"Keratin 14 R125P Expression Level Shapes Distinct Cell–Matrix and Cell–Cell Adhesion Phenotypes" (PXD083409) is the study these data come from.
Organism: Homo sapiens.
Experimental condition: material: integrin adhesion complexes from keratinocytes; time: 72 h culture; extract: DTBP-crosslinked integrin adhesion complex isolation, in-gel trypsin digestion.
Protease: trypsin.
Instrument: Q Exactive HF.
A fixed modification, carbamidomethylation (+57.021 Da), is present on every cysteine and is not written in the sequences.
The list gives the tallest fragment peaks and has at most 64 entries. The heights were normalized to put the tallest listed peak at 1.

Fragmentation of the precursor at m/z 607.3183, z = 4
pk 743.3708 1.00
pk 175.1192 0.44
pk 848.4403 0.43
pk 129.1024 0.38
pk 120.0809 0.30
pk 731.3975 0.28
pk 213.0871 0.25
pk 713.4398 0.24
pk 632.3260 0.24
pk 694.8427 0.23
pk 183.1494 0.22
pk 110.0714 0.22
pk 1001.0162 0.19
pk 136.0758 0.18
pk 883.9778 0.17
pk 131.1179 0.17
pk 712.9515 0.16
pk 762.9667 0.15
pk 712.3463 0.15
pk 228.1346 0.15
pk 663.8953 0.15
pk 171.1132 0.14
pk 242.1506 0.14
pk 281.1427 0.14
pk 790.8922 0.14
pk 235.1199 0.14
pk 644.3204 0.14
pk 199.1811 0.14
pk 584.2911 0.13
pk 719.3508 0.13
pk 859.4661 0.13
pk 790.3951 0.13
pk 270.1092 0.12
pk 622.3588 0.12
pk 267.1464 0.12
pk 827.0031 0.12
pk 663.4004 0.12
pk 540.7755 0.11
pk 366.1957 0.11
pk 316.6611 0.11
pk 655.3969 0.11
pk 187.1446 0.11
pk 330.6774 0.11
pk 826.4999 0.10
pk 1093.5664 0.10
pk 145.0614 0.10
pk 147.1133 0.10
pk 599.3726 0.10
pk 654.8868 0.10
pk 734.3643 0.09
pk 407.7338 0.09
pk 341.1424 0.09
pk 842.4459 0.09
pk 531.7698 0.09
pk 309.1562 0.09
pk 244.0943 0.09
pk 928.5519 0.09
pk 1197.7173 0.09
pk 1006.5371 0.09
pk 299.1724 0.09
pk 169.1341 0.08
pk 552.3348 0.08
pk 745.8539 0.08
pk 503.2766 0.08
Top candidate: VPTQPHAPIPTFGQTIQTTVDR and a sodium ion in place of a proton (+21.982 Da), position not fixed by the fragments (weak, 40%); else other (weak, 60%)
Matched peaks: 743.3708: y(13)^2, 175.1192: y(1), 848.4403: y(15)^2, 120.0809: imm. F, 694.8427: y(12)^2, 110.0714: imm. H, 1001.0162: y(18)^2, 644.3204: y(11)^2, 366.1957: b(7)^2, 330.6774: b(6)^2, 734.3643: y(13)-H2O^2, 169.1341: a(2)